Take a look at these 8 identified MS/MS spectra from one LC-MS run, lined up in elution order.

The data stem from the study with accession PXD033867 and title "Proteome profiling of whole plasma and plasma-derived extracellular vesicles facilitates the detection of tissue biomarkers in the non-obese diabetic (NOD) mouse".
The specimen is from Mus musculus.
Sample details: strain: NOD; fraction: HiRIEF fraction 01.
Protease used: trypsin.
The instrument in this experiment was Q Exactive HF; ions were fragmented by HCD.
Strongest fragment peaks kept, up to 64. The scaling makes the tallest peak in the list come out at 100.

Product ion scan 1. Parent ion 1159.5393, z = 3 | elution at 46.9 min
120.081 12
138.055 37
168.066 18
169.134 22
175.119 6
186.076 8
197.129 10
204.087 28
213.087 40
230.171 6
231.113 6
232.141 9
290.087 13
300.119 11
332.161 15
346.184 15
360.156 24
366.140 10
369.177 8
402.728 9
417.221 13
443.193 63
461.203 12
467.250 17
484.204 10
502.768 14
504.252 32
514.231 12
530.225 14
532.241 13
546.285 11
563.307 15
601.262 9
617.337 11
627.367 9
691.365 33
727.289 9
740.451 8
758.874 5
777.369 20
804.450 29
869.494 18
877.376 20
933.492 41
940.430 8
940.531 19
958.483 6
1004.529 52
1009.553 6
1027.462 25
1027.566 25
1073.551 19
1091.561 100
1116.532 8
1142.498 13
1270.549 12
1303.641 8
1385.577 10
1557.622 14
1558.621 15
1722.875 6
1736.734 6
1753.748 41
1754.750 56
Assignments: y1+ = 175.119 | y2+ = 232.141 | y3+ = 346.184 | y4+ = 417.221 | y5+ = 504.252 | y6+ = 617.337 | y7+ = 777.369 | y8+ = 940.430 | y9+ = 1027.462 | y9++ = 514.231 | y10+ = 1142.498 | y11+ = 1270.549 | y12+ = 1385.577 | y14+ = 1557.622 | y16+ = 1753.748 | y16++ = 877.376 | b3+ = 563.307 | b4+ = 691.365 | b5+ = 804.450 | b6+ = 933.492 | b7+ = 1004.529 | b8+ = 1091.561 | b10+ = 1303.641 | y16-NH3+ = 1736.734 | b4-CH4SO+ = 627.367 | b5-CH4SO+ = 740.451 | b6-CH4SO+ = 869.494 | b7-CH4SO+ = 940.531 | b8-CH4SO+ = 1027.566 | b8-H2O+ = 1073.551 | int. VP-CO = 169.134 | int. VP = 197.129 | int. PD = 213.087 | int. SPD = 300.119 | int. PDF = 360.156 | int. PVGD = 369.177 | int. PDFT = 461.203 | int. PVGDD = 484.204 | int. PDFTA = 532.241 | imm F = 120.081 | intact tag = 230.171 | y14+ 13C = 1558.621 | y16+ 13C = 1754.750
Best match: [+229.1629]-M[+15.9949]SVQLEASPDFTAVPVGDDQDSYC[+57.0215]LSANGR selected as M+2
Match confidence: 0.99
Also possible: none in contention
Matched intensity: 74%

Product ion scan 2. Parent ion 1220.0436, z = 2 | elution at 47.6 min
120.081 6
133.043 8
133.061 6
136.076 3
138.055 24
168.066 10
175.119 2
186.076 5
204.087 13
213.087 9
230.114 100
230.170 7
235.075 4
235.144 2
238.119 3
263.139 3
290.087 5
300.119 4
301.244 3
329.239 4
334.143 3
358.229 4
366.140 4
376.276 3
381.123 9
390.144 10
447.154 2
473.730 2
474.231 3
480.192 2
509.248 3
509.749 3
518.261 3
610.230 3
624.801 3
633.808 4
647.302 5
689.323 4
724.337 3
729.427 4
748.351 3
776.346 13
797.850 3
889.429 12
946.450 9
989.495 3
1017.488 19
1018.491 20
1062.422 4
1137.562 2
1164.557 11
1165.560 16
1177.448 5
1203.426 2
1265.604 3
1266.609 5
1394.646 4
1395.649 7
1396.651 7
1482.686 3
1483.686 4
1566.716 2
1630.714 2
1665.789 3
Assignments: y1+ = 133.061 | y2+ = 230.114 | y3+ = 390.144 | y5+ = 610.230 | b1+ = 358.229 | b2+ = 518.261 | b3+ = 647.302 | b4+ = 776.346 | b5+ = 889.429 | b6+ = 946.450 | b7+ = 1017.488 | b8+ = 1164.557 | b9+ = 1265.604 | b10+ = 1394.646 | y2-NH3+ = 213.087 | a4+ = 748.351 | a7+ = 989.495 | int. SM[+15.9949] = 235.075 | int. VY-CO = 235.144 | int. VY = 263.139 | int. SM[+15.9949]V = 334.143 | int. YGC[+57.0215] = 381.123 | int. VYGC[+57.0215] = 480.192 | imm F = 120.081 | imm C(cam) = 133.043 | imm Y = 136.076 | intact tag = 230.170 | b7+ 13C = 1018.491 | b8+ 13C = 1165.560 | b9+ 13C = 1266.609 | b10+ 13C = 1395.649 | b10+ 13C2 = 1396.651
Best match: [+229.1629]-QC[+57.0215]EELGAFTESM[+15.9949]VVYGC[+57.0215]PN selected as M+3
Match confidence: 0.99
Also possible: none in contention
Matched intensity: 69%

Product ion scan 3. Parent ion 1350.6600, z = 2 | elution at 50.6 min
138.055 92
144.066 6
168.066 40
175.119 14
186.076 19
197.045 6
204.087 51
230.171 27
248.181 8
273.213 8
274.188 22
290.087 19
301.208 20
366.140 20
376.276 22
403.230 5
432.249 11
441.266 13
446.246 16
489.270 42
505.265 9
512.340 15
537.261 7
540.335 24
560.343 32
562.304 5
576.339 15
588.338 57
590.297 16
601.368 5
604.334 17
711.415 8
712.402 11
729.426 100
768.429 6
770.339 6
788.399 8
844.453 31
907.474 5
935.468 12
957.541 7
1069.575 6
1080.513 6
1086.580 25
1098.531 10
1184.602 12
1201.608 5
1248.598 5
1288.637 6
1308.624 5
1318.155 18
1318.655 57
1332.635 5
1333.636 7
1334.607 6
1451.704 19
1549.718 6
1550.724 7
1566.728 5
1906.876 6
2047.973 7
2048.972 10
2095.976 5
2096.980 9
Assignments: y1+ = 175.119 | y2+ = 274.188 | y3+ = 403.230 | y5+ = 601.368 | y6+ = 729.426 | y7+ = 844.453 | y8+ = 957.541 | y9+ = 1086.580 | y10+ = 1201.608 | y11+ = 1288.637 | y12+ = 1451.704 | y13+ = 1566.728 | b1+ = 301.208 | b2+ = 432.249 | b3+ = 489.270 | b4+ = 588.338 | b10+ = 1248.598 | y6-H2O+ = 711.415 | y6-NH3+ = 712.402 | y18-CH4SO+ = 2047.973 | b6-CH4SO+ = 768.429 | b9-CH4SO+ = 1069.575 | b10-CH4SO+ = 1184.602 | b13-CH4SO+ = 1549.718 | b16-CH4SO+ = 1906.876 | a1+ = 273.213 | a4+ = 560.343 | p-CH4SO++ = 1318.155 | intact tag = 230.171 | p-CH4SO++ 13C = 1318.655 | b13-CH4SO+ 13C = 1550.724 | y18-CH4SO+ 13C = 2048.972
Best match: [+229.1629]-AMGVPM[+15.9949]MGLDYSDEIN[+0.9840]QVVEVR selected as M+1
Match confidence: 0.90
Also possible: none in contention
Matched intensity: 54%

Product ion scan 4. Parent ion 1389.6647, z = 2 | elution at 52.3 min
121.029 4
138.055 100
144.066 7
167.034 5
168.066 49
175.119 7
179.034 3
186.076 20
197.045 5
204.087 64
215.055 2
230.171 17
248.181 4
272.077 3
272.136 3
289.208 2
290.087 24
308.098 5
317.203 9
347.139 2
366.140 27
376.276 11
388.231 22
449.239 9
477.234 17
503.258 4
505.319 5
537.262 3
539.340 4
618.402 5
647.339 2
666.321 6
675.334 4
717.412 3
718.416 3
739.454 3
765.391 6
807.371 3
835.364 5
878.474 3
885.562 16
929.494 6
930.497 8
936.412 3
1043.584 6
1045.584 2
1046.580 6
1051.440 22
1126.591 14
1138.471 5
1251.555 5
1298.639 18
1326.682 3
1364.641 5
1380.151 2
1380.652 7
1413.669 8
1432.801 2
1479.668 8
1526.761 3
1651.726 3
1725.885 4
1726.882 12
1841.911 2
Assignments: y1+ = 175.119 | y3+ = 388.231 | y4+ = 503.258 | y5+ = 666.321 | y6+ = 765.391 | y7+ = 878.474 | y9+ = 1126.591 | y11+ = 1298.639 | y12+ = 1413.669 | y13+ = 1526.761 | y15+ = 1726.882 | b1+ = 317.203 | b2+ = 477.234 | b4+ = 675.334 | b5+ = 835.364 | b6+ = 936.412 | b7+ = 1051.440 | b8+ = 1138.471 | b9+ = 1251.555 | b10+ = 1364.641 | b11+ = 1479.668 | b13+ = 1651.726 | y2-NH3+ = 272.136 | a1+ = 289.208 | a2+ = 449.239 | a4+ = 647.339 | a5+ = 807.371 | p-H2O++ = 1380.151 | p-NH3++ = 1380.652 | intact tag = 230.171
Best match: [+229.1629]-SC[+57.0215]PTC[+57.0215]TDSLLN[+0.9840]GDFTIVYDVNR selected as M+1
Match confidence: 0.90
Also possible: none in contention
Matched intensity: 36%

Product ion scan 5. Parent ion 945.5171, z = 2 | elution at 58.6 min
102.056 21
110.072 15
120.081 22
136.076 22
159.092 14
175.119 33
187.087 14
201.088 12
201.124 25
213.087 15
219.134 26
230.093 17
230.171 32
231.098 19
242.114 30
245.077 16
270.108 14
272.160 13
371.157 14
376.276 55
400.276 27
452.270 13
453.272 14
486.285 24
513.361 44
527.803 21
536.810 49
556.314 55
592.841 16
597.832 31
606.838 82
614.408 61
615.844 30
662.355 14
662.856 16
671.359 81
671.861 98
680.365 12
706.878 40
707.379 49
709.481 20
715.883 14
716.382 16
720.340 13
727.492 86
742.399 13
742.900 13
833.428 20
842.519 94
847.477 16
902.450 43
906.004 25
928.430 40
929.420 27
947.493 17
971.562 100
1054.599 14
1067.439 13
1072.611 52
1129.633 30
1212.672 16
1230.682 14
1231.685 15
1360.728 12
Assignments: y2+ = 219.134 | b2+ = 400.276 | b3+ = 513.361 | b4+ = 614.408 | b5+ = 727.492 | b6+ = 842.519 | b7+ = 971.562 | b8+ = 1072.611 | b9+ = 1129.633 | b10+ = 1230.682 | y2-H2O+ = 201.124 | b5-H2O+ = 709.481 | b8-H2O+ = 1054.599 | b10-H2O+ = 1212.672 | int. AVT = 272.160 | imm E = 102.056 | intact tag = 230.171 | b10+ 13C = 1231.685
Best match: [+229.1629]-AVLTIDETGTEAAAVTV
Match confidence: 0.99
Also possible: none in contention
Matched intensity: 36%

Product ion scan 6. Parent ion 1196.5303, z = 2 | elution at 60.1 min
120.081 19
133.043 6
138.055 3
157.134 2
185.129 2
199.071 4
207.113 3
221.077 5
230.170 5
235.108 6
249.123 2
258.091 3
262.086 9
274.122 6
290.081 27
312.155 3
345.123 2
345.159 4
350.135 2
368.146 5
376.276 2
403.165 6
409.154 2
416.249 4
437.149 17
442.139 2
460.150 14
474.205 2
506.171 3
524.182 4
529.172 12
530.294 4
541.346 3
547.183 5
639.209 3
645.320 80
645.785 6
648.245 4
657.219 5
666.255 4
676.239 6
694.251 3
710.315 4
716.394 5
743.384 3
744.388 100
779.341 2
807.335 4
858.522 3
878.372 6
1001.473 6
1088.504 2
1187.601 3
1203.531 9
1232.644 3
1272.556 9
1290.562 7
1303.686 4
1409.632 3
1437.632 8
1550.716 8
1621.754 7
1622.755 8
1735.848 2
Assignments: y2+ = 221.077 | y3+ = 368.146 | y5+ = 657.219 | b1+ = 416.249 | b2+ = 530.294 | b3+ = 645.320 | b4+ = 744.388 | b6+ = 1001.473 | b7+ = 1088.504 | b8+ = 1203.531 | b9+ = 1290.562 | b10+ = 1437.632 | b11+ = 1550.716 | b12+ = 1621.754 | y3-H2O+ = 350.135 | y5-H2O+ = 639.209 | b9-H2O+ = 1272.556 | a4+ = 716.394 | a10+ = 1409.632 | int. LA-CO = 157.134 | int. LA = 185.129 | int. SF-CO = 207.113 | int. SF = 235.108 | int. PC[+57.0215] = 258.091 | int. C[+57.0215]E-CO = 262.086 | int. IC[+57.0215] = 274.122 | int. C[+57.0215]E = 290.081 | int. DVP = 312.155 | int. PC[+57.0215]S = 345.123 | int. AIC[+57.0215] = 345.159 | int. IC[+57.0215]E = 403.165 | int. C[+57.0215]EF = 437.149 | int. PC[+57.0215]SD = 460.150 | int. AIC[+57.0215]E = 474.205 | int. C[+57.0215]EFS = 524.182 | int. PC[+57.0215]SDS = 547.183 | int. PC[+57.0215]SDSF = 694.251 | imm F = 120.081 | imm C(cam) = 133.043 | intact tag = 230.170 | b12+ 13C = 1622.755
Best match: [+229.1629]-WNDVPC[+57.0215]SDSFLAIC[+57.0215]EFSD selected as M+1
Match confidence: 0.99
Also possible: none in contention
Matched intensity: 83%

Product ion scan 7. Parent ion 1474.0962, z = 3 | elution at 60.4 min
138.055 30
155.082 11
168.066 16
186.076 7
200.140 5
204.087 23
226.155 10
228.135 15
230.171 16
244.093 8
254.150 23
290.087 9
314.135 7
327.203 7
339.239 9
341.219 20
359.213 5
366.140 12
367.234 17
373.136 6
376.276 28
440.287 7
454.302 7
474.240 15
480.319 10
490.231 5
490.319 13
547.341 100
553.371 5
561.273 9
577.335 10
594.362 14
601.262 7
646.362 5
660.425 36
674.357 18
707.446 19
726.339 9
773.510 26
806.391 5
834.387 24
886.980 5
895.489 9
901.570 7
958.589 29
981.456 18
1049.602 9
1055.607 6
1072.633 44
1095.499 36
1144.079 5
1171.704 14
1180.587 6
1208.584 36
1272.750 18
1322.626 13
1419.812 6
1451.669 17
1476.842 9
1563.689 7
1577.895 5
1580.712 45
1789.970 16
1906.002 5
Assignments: y1+ = 376.276 | y2+ = 490.319 | y3+ = 547.341 | y4+ = 660.425 | y5+ = 773.510 | y6+ = 901.570 | y7+ = 958.589 | y8+ = 1072.633 | y9+ = 1171.704 | y10+ = 1272.750 | y11+ = 1419.812 | y12+ = 1476.842 | y13+ = 1577.895 | y15+ = 1789.970 | y15++ = 895.489 | b1+ = 359.213 | b2+ = 474.240 | b3+ = 561.273 | b4+ = 674.357 | b5+ = 834.387 | b6+ = 981.456 | b7+ = 1095.499 | b8+ = 1208.584 | b9+ = 1322.626 | b10+ = 1451.669 | b11+ = 1580.712 | y8-NH3+ = 1055.607 | y15-NH3++ = 886.980 | b11-NH3+ = 1563.689 | a4+ = 646.362 | a5+ = 806.391 | a8+ = 1180.587 | int. PG = 155.082 | int. NI-CO = 200.140 | int. NI = 228.135 | int. NE = 244.093 | int. PGV = 254.150 | int. PDT = 314.135 | int. NLV = 327.203 | int. ILN = 341.219 | int. PGVI = 367.234 | int. NEE = 373.136 | int. VILN = 440.287 | int. ILNL = 454.302 | int. PGVIL = 480.319 | int. PGVILN = 594.362 | intact tag = 230.171
Best match: [+229.1629]-EDSLC[+57.0215]FNINEEPGVILNLVQDPDTGFTVNGQLIGNK[+229.1629] selected as M+2
Match confidence: 0.98
Also possible: none in contention
Matched intensity: 81%

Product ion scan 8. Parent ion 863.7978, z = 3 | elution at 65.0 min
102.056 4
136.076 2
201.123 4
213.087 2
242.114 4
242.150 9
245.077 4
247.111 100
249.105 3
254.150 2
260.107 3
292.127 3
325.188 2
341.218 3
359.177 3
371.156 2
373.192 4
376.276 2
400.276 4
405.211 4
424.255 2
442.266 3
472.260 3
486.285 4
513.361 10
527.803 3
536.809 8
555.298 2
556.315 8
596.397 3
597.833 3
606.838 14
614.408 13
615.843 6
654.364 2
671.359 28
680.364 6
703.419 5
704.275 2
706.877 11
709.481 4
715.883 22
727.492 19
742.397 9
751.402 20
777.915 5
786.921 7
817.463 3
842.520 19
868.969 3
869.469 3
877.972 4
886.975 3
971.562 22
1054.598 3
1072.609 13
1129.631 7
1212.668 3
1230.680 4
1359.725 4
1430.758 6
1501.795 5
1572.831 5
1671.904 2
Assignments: y2+ = 247.111 | b2+ = 400.276 | b3+ = 513.361 | b4+ = 614.408 | b5+ = 727.492 | b6+ = 842.520 | b7+ = 971.562 | b8+ = 1072.609 | b9+ = 1129.631 | b10+ = 1230.680 | b11+ = 1359.725 | b12+ = 1430.758 | b13+ = 1501.795 | b14+ = 1572.831 | b15+ = 1671.904 | b4-H2O+ = 596.397 | b5-H2O+ = 709.481 | b8-H2O+ = 1054.598 | b10-H2O+ = 1212.668 | int. VT = 201.123 | int. LQ = 242.150 | int. DE = 245.077 | int. QM = 260.107 | int. VLQ = 341.218 | int. QMV = 359.177 | int. LQM = 373.192 | int. TVLQ = 442.266 | int. VLQM = 472.260 | imm E = 102.056
Best match: [+229.1629]-AVLTIDETGTEAAAVTVLQMVPM
Match confidence: 0.99
Also possible: none in contention
Matched intensity: 57%